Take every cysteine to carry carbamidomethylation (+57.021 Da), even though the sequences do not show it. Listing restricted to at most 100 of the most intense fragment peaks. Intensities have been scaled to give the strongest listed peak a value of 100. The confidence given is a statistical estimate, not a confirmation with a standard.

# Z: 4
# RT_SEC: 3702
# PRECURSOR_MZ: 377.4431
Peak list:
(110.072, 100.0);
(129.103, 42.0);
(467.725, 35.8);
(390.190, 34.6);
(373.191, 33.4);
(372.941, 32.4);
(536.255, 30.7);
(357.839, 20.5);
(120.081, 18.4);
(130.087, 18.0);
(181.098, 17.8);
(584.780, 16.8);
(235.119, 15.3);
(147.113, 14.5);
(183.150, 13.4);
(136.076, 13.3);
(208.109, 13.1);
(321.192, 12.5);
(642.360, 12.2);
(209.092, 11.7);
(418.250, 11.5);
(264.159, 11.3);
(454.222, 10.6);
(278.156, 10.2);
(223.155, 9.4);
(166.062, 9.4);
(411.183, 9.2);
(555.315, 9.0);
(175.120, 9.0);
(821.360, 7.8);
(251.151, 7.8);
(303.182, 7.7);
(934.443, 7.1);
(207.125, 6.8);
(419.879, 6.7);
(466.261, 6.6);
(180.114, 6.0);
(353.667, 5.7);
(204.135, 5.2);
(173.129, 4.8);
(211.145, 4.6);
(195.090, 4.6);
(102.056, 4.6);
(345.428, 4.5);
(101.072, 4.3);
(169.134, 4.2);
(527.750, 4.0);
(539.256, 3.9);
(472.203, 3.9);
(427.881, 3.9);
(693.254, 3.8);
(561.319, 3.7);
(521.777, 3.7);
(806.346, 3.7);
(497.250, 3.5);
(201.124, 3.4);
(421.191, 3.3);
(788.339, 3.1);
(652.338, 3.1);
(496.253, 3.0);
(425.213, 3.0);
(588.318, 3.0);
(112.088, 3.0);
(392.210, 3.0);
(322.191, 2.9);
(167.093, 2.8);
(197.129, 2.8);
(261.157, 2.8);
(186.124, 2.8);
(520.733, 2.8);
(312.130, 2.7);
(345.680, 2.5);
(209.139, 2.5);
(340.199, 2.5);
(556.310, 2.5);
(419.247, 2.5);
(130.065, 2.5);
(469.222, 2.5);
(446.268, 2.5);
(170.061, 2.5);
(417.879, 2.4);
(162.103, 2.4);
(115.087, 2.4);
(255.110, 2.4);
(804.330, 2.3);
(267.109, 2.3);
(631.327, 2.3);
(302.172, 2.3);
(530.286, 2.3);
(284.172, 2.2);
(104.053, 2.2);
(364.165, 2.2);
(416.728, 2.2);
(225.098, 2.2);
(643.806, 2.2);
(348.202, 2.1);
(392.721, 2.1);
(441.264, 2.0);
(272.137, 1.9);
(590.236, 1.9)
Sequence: QPLPHIDREGCGK
Assignment confidence: 99%
Formula: C63H103N21O20S
Calculated mass: 1505.7409 Da
Precursor mass error: +1.6 ppm
Intensity explained: 69%
Backbone bonds with an ion: 11 of 12
Protein: CBP80/20-dependent translation initiation factor (CTIF, O43310)
Species: Homo sapiens
Stretches of unproven order: R8-E9
Annotated peaks: a1 (101.072) | imm E (102.056) | imm H (110.072) | imm R-NH3 (112.088) | y1-H2O (129.103) | y1-NH3 (130.087) | y1 (147.113) | PL-CO internal (183.150) | y2-H2O (186.124) | y2 (204.135) | PH-CO internal (207.125) | b2-H2O (208.109) | b2-NH3 (209.092) | PL internal (211.145) | HI-CO internal (223.155) | PH internal (235.119) | HI internal (251.151) | DR internal (272.137) | b5-H2O++ (278.156) | b3-H2O (321.192) | y12++++ (345.428) | y12++++ 13C (345.680) | LPH internal (348.202) | y6++ (353.667) | y9+++ (357.839) | y3 (364.165) | precursor-H2O++++ (372.941) | precursor-NH3++++ (373.191) | y10+++ (390.190) | b7-H2O++ (392.210) | y7++ (411.183) | b4-H2O (418.250) | y4 (421.191) | y11+++ (427.881) | b12+++ (454.222) | y8++ (467.725) | y9++ (536.255) | y10++ (584.780) | b11-NH3++ (643.806) | y7-NH3 (804.330) | y7 (821.360) | y8 (934.443)

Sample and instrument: The sample was prepared from Homo sapiens. Sample conditions: material: cells; extract: HLA class I bound peptides (immunoprecipitation); fraction: SCX fraction 3. The experiment used HCD for fragmentation.